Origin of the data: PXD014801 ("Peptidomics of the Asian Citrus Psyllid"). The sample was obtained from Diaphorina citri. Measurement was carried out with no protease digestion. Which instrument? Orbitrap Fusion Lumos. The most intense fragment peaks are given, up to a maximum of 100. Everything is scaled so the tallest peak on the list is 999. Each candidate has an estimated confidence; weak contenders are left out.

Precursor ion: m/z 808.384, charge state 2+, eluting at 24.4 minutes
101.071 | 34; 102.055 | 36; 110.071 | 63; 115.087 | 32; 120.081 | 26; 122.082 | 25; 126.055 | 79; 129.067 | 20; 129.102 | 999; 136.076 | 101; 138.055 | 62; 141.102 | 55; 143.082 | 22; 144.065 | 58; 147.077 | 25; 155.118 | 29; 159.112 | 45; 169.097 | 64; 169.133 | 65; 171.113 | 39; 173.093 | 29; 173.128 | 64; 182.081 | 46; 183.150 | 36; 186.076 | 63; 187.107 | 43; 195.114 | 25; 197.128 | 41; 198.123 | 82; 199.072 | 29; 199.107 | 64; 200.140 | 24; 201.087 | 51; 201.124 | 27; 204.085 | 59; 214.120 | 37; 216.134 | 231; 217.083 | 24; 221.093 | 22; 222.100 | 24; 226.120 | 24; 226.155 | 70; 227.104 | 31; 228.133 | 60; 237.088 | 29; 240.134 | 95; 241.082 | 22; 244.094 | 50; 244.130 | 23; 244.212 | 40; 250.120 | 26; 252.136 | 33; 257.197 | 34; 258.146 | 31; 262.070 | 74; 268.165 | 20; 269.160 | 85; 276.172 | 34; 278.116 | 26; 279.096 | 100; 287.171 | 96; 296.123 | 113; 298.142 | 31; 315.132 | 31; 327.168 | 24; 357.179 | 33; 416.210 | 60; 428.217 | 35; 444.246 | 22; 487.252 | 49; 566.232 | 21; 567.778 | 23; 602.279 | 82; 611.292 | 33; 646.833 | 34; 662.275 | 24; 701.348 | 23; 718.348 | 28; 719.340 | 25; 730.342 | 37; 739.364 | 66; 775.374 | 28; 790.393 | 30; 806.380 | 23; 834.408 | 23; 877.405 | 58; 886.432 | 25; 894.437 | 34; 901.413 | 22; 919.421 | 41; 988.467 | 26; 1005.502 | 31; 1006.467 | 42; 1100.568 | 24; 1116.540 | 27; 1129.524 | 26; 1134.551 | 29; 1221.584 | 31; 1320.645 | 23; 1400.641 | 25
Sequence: SKAEADQFKESVNY (99%)
Mods: none | Calculated monoisotopic mass: 1614.7526 Da | Matched intensity: 33% | Bonds covered: 12 of 13 | Protein: Uncharacterized protein LOC103517373 isoform X1 (LOC103517373, A0A1S3DF03) | Location: 66-79 | Taxon: Diaphorina citri | Precursor neutral mass: 1614.753 Da | Stretches of unproven order: S1-K2
Annotation: {"101.071": "Imm-Q", "102.055": "Imm-E", "120.081": "Imm-F", "136.076": "Imm-Y", "182.081": "y1", "198.123": "b2-H2O", "199.107": "b2-NH3", "216.134": "b2", "269.160": "b3-H2O", "278.116": "y2-H2O", "279.096": "y2-NH3", "287.171": "b3", "296.123": "y2", "315.132": "int ADQ", "416.210": "b4", "444.246": "int KESV", "487.252": "b5", "567.778": "b10++", "602.279": "b6", "611.292": "b11++", "730.342": "b7", "739.364": "y6", "877.405": "b8", "886.432": "y7", "988.467": "b9-NH3", "1005.502": "b9", "1116.540": "b10-H2O", "1129.524": "y9", "1134.551": "b10", "1221.584": "b11", "1320.645": "b12", "1400.641": "y12"}